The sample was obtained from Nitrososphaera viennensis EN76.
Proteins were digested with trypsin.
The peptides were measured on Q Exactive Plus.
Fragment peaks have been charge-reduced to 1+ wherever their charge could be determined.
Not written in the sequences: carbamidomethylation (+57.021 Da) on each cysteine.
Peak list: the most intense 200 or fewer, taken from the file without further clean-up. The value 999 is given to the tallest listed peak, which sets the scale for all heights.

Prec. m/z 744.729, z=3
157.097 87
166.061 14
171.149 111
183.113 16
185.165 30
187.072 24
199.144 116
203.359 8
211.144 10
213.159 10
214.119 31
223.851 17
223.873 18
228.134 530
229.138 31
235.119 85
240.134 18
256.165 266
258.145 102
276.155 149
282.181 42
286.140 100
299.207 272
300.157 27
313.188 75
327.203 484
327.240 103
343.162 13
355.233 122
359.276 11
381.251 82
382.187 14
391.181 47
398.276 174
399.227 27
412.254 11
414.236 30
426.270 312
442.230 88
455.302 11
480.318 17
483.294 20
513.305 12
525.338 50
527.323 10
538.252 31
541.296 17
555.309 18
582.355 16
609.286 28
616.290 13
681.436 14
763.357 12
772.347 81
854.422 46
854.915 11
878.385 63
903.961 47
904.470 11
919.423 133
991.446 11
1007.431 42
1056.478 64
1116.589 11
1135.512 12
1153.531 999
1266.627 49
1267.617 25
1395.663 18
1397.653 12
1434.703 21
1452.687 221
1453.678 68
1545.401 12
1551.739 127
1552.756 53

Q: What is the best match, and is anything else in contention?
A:
* GGLVVVGVVGEIPHFYAFDEK [0.99]

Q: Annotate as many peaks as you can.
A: 276.155 (y2), 391.181 (y3), 538.252 (y4), 609.286 (y5), 772.347 (y6), 919.423 (y7), 1056.478 (y8), 1153.531 (y9), 1266.627 (y10), 1395.663 (y11), 1452.687 (y12), 1551.739 (y13), 854.422 (y15(2+)), 903.961 (y16(2+)), 228.134 (b3), 327.203 (b4), 426.270 (b5), 525.338 (b6), 582.355 (b7), 681.436 (b8), 258.145 (y2-H2O), 1135.512 (y9-H2O), 299.207 (a4), 398.276 (a5), 1116.589 (precursor(2+)), 157.097 (VG internal), 171.149 (VV-CO internal), 185.165 (LV-CO internal), 187.072 (GE internal), 199.144 (VV internal), 211.144 (IP internal), 213.159 (LV internal), 235.119 (PH internal), 256.165 (VVG internal), 286.140 (VGE internal), 300.157 (GEI internal), 313.188 (GVVG internal), 355.233 (VVVG internal), 382.187 (PHF internal), 616.290 (PHFYA internal), 763.357 (PHFYAF internal), 229.138 (b3 13C), 904.470 (y16(2+) 13C), 1453.678 (y12 13C)

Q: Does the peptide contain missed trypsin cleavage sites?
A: No missed sites.